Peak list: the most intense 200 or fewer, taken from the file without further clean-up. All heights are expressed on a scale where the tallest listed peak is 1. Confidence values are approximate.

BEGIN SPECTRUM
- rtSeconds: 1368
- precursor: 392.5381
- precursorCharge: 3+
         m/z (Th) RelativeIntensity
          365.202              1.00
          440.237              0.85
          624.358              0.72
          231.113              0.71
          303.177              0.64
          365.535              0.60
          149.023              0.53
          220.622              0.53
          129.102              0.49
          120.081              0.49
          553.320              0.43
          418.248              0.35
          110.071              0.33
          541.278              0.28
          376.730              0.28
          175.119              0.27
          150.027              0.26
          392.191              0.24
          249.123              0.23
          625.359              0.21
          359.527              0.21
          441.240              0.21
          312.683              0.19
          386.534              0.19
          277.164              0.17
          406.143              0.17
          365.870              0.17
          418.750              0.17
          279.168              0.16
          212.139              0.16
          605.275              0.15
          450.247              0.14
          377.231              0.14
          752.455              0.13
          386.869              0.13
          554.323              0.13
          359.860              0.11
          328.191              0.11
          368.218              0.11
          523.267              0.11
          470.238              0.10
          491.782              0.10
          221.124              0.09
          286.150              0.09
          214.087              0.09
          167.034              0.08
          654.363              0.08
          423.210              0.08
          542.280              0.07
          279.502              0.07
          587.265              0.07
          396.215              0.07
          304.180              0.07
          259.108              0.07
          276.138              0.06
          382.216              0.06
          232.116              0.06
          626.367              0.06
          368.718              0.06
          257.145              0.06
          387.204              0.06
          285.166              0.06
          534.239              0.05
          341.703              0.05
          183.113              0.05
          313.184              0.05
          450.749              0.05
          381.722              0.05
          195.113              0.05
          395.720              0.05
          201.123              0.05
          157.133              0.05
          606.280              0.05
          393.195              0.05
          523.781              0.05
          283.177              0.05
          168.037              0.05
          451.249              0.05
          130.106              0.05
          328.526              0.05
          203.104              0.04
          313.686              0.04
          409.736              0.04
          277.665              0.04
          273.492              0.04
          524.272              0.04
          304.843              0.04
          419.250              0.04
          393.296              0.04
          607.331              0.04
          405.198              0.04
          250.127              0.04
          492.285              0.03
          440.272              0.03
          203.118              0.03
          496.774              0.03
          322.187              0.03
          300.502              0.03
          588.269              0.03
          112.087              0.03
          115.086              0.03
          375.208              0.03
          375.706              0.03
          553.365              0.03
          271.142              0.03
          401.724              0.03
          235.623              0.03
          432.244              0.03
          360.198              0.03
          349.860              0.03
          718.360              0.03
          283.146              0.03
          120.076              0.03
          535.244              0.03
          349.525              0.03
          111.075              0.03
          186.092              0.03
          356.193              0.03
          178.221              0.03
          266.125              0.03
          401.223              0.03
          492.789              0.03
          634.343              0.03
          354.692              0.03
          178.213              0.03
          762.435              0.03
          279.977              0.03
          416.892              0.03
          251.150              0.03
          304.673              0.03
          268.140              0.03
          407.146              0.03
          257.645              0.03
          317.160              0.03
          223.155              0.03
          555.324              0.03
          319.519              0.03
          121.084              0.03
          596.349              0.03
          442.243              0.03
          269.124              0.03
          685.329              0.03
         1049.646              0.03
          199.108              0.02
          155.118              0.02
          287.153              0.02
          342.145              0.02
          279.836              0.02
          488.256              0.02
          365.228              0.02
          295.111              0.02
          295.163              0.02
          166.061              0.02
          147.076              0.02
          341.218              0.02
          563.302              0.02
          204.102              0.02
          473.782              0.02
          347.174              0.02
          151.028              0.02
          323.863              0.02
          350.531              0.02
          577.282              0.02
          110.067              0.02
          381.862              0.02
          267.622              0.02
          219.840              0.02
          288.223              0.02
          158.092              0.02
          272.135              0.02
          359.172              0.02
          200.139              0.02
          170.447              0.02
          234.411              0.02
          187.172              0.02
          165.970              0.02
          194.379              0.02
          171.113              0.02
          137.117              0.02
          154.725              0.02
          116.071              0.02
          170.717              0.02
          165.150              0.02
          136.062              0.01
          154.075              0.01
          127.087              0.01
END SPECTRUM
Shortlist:
  EFM[Oxidation]KALHQR: firm
Modifications: oxidation on M3
Theoretical neutral mass: 1174.5917 Da
Mass error: +0.6 ppm
Bond coverage: 8 of 8
Peak assignments: [(110.071, "H immonium"), (111.075, "H immonium M+1"), (112.087, "R-NH3 immonium"), (120.081, "F immonium"), (121.084, "F immonium M+1"), (158.092, "y1-NH3"), (175.119, "y1"), (200.139, "internal-KA"), (220.622, "y3++"), (221.124, "y3++ M+1"), (223.155, "internal-LH-CO"), (249.123, "a2"), (250.127, "a2 M+1"), (251.150, "internal-LH"), (259.108, "b2-H2O"), (266.125, "internal-HQ"), (267.622, "b4-H2O++"), (276.138, "internal-M[Oxidation]K"), (277.164, "y4++"), (277.665, "y4++ M+1"), (285.166, "y2-H2O"), (286.150, "y2-NH3"), (287.153, "y2-NH3 M+1"), (295.111, "internal-FM[Oxidation]"), (300.502, "y7+++"), (303.177, "y2"), (304.180, "y2 M+1"), (312.683, "y5++"), (313.184, "y5++ M+1"), (313.686, "y5++ M+2"), (322.187, "internal-ALH"), (347.174, "internal-M[Oxidation]KA"), (349.525, "y8+++"), (349.860, "y8+++ M+1"), (368.218, "y6-NH3++"), (368.718, "y6-NH3++ M+1"), (376.730, "y6++"), (377.231, "y6++ M+1"), (386.534, "prec-H2O+++"), (386.869, "prec-H2O+++ M+1"), (387.204, "prec-H2O+++ M+2"), (406.143, "b3-H2O"), (407.146, "b3-H2O M+1"), (418.248, "y7-CH4SO++"), (418.750, "y7-CH4SO++ M+1"), (419.250, "y7-CH4SO++ M+2"), (423.210, "y3-NH3"), (440.237, "y3"), (441.240, "y3 M+1"), (442.243, "y3 M+2"), (450.247, "y7++"), (450.749, "y7++ M+1"), (451.249, "y7++ M+2"), (491.782, "y8-CH4SO++"), (492.285, "y8-CH4SO++ M+1"), (492.789, "y8-CH4SO++ M+2"), (523.781, "y8++"), (534.239, "b4-H2O"), (535.244, "b4-H2O M+1"), (553.320, "y4"), (554.323, "y4 M+1"), (555.324, "y4 M+2"), (605.275, "b5-H2O"), (606.280, "b5-H2O M+1"), (607.331, "y5-NH3"), (624.358, "y5"), (625.359, "y5 M+1"), (626.367, "y5 M+2"), (718.360, "b6-H2O"), (752.455, "y6")]

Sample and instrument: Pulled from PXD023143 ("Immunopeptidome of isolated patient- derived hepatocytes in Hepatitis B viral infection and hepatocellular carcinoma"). Origin (species): Homo sapiens. Experimental condition: extract: HLA-I bound peptides (immunoprecipitation). No enzymatic digestion preceded the measurement of these peptides. The instrument in this experiment was Orbitrap Fusion Lumos; ions were fragmented by HCD.